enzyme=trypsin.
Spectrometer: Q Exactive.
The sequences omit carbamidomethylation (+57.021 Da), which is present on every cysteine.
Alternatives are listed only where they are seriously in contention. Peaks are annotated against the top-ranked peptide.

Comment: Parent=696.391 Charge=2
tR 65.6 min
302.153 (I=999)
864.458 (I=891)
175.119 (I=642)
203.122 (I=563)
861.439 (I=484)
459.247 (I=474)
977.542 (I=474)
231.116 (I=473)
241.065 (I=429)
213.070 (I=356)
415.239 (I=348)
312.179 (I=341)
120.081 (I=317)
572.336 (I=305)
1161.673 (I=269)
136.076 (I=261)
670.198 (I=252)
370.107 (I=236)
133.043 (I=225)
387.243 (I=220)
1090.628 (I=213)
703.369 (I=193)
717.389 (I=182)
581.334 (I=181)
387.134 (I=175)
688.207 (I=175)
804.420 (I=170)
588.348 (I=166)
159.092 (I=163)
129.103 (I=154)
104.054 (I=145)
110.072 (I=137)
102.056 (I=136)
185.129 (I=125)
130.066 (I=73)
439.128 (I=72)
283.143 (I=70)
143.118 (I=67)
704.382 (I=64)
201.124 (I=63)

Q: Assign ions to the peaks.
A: y1 at 175.119, y5 at 588.348, y6 at 717.389, y7 at 864.458, y8 at 977.542, y9 at 1090.628, y10 at 1161.673, y10^2 at 581.334, b2 at 231.116, b3 at 302.153, b4 at 415.239, y10-H2O^2 at 572.336, a2 at 203.122, a4 at 387.243, int AL at 185.129, immonium E at 102.056, immonium M at 104.054, immonium F at 120.081

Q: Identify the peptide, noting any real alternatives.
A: MVALIFEKPSTR
Probability: 0.99

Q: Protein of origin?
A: Ornithine carbamoyltransferase (argF, A1B3N7), residues 47 to 58.

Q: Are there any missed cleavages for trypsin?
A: No, none.

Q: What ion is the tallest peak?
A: m/z 302.153, ion b3, the first 3 residues (MVA), charge 1+.